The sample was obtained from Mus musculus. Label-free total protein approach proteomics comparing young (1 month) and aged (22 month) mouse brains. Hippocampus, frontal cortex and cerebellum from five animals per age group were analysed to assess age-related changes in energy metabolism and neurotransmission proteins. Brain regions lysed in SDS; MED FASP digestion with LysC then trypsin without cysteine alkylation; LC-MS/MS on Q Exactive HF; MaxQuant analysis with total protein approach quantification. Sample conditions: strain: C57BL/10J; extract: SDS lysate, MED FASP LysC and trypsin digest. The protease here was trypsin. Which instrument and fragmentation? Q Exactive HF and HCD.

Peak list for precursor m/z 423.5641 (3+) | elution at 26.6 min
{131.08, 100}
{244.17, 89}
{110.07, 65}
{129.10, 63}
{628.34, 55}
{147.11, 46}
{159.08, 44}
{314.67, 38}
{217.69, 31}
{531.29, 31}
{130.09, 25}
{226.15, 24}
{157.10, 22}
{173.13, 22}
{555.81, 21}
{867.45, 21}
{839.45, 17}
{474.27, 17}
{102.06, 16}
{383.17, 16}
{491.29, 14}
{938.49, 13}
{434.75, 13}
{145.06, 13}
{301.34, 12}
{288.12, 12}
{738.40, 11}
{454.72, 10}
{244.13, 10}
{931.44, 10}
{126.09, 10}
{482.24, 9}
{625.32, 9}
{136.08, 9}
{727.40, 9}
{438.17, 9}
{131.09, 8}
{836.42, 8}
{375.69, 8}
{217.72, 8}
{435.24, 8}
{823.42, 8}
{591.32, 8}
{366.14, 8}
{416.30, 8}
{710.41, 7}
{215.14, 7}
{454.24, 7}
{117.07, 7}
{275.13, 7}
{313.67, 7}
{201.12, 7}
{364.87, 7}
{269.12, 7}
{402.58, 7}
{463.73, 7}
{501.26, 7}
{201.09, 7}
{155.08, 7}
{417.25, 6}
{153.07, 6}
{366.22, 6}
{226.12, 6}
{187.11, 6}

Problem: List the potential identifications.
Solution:
- SAELHRMTVPK [0.99]

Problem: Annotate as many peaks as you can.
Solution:
147.11  y1
244.17  y2
366.22  y6^2
434.75  y7^2
491.29  y8^2
555.81  y9^2
591.32  y10^2
159.08  b2
288.12  b3
463.73  b8^2
129.10  y1-H2O
130.09  y1-NH3
226.15  y2-H2O
454.72  b8-H2O^2
131.08  a2
173.13  internal TV-CO
201.09  internal AE
201.12  internal TV
102.06  Imm-E
110.07  Imm-H

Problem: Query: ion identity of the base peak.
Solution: You are looking at a2 at m/z 131.08, which corresponds to the first 2 residues (SA), charge 1+, minus CO.

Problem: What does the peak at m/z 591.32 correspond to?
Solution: The peak at m/z 591.32 comes from y10^2, that is, the last 10 residues (AELHRMTVPK), charge 2+.